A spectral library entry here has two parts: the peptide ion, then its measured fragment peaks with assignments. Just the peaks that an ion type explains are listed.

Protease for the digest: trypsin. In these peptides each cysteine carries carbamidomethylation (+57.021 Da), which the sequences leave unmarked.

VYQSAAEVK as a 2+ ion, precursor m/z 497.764
101.07, 0.109 "imm(Q)"
129.10, 0.145 "y1-H2O"
130.09, 0.074 "y1-NH3"
136.08, 1.000 "imm(Y)"
143.08, 0.017 "AA internal"
147.11, 0.134 "y1"
159.08, 0.022 "SA internal"
198.09, 0.022 "QS-H2O internal"
201.09, 0.072 "AE internal"
216.10, 0.052 "QS internal"
228.17, 0.017 "y2-H2O"
230.11, 0.024 "SAA internal"
235.14, 0.771 "a2"
246.18, 0.226 "y2"
263.14, 0.117 "b2"
272.12, 0.019 "AAE internal"
292.13, 0.089 "YQ internal"
300.16, 0.039 "AEV internal"
357.21, 0.085 "y3-H2O"
357.69, 0.085 "y7-H2O^2+"
359.16, 0.101 "SAAE internal"
375.22, 0.068 "y3"
446.26, 0.135 "y4"
517.30, 0.112 "y5"
604.33, 0.449 "y6"
714.38, 0.119 "y7-H2O"
715.36, 0.381 "y7-NH3"
732.39, 0.368 "y7"
895.45, 0.186 "y8"
Confidence in the match: near certain